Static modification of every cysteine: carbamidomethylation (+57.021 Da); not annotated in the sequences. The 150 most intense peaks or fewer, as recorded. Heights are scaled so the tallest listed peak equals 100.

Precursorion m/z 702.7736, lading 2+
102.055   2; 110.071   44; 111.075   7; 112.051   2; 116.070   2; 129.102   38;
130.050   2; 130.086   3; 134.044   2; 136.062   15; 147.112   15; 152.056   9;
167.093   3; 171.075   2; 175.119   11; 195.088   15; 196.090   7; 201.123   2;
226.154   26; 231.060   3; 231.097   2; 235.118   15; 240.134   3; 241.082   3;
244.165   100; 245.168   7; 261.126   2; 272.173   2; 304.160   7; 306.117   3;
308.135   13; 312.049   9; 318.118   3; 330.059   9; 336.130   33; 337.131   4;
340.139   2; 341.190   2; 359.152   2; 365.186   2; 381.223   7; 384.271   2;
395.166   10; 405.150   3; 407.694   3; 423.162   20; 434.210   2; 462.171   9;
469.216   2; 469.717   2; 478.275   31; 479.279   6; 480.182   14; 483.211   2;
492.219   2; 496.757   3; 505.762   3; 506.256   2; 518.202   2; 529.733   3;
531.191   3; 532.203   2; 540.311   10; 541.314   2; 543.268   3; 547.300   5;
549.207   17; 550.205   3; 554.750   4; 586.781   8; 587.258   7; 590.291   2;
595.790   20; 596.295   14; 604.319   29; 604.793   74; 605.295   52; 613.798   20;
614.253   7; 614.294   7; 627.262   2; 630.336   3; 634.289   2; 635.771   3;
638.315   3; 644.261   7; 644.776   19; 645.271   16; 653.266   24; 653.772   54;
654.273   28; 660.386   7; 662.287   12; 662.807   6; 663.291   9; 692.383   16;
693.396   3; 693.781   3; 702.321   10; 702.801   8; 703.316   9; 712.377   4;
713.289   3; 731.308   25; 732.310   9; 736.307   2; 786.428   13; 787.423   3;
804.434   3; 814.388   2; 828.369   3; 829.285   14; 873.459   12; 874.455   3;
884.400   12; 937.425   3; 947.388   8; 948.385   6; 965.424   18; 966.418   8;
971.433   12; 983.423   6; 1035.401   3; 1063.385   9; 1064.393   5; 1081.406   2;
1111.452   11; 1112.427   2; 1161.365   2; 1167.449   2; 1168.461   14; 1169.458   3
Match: [-17.0265]-QSHSGS[+79.9663]IS[+79.9663]PHPK [very likely, 90%]; else [-17.0265]-QSHS[+79.9663]GSIS[+79.9663]PHPK [long shot, 10%]
Localization is not certain.
PTMs: cyclisation to pyroglutamate on the N-terminus, phosphorylation on S6 and phosphorylation on S8; Theoretical neutral mass: 1403.5272 Da; Matched intensity: 39%; Backbone bonds with an ion: 7 of 11; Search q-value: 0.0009; Order not shown by the fragments: Q1-H3, S6-S8
Marked peaks for the leading candidate: y2 244.165 | Imm-H 110.071 | y1-H2O 129.102 | b3 336.130 | y4 478.275 | y2-H2O 226.154 | b4 423.162 | b6-H3PO4 549.207 | y1 147.112 | internal-PH 235.118 | b8-H3PO4 829.285 | b5 480.182 | a3 308.135 | y9-H3PO4 971.433 | y8-H3PO4 884.400 | b7-H3PO4 662.287 | a4 395.166 | b7-H3PO4 isotope 663.291 | b5-H2O 462.171 | y2 isotope 245.168 | y6-H3PO4 660.386 | y3 381.223 | Imm-H isotope 111.075 | y4 isotope 479.279 | y5-H3PO4 547.300 | b3 isotope 337.131 | y10-H3PO4 2+ 554.750 | b3-H2O 318.118 | b4-H2O 405.150 | y1-NH3 130.086 | b10 1161.365 | y5-H2O 627.262 | b10-H3PO4 2+ 532.203 | a2 171.075

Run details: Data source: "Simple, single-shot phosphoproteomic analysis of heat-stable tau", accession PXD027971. Species in the dataset: Macaca mulatta and Rattus norvegicus. The sample: material: dorsolateral prefrontal cortex; time: 25.3 years of age; age group: aged; extract: heat-stable fraction, TiO2 phosphopeptide enrichment. Digestion enzyme: trypsin. Instrument: Q Exactive.